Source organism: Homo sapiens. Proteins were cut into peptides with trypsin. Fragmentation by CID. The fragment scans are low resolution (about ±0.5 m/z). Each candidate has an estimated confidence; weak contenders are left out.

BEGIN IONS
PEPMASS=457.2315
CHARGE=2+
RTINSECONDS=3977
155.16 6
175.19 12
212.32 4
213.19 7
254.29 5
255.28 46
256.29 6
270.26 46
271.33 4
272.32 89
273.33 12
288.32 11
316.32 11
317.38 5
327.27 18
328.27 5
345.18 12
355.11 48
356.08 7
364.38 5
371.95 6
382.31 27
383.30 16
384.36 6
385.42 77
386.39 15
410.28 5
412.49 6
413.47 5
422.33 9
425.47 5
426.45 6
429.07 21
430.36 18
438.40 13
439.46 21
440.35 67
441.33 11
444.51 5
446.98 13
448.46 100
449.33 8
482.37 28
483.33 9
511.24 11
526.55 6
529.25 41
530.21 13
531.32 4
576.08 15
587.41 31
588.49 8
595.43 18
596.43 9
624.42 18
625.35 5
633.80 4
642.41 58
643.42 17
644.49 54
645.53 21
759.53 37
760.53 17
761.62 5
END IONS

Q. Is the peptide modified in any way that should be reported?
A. Negative.

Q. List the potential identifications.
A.
1. GPDGMALPR [highly likely, 90%]
2. SPSC(+57.02)PLPR [less likely, 5%]
Different peptides fit this precursor.

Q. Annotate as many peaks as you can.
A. y1 +R = 175.19, y2 +P = 272.32, y3 +L = 385.42, y5 +MA = 587.41, y6 +G = 644.49, y7 +D = 759.53, y8^2 +P = 429.07, b2 +GP = 155.16, b3 +D = 270.26, b4 +G = 327.27, b6 +MA = 529.25, b7 +L = 642.41, y2-H2O = 254.29, y2-NH3 = 255.28, b6-H2O = 511.24, b7-H2O = 624.42, prec-H2O^2 = 448.46, y3 isotope = 386.39, b6 isotope = 530.21, y5 isotope = 588.49, b7-H2O isotope = 625.35, b7 isotope = 643.42, y6 isotope = 645.53, y7 isotope = 760.53

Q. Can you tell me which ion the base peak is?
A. Assignment for m/z 448.46: prec-H2O^2, i.e. the whole peptide after loss of water.

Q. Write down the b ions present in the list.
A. b2, b3, b4, b6 and b7.

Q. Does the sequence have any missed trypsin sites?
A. No.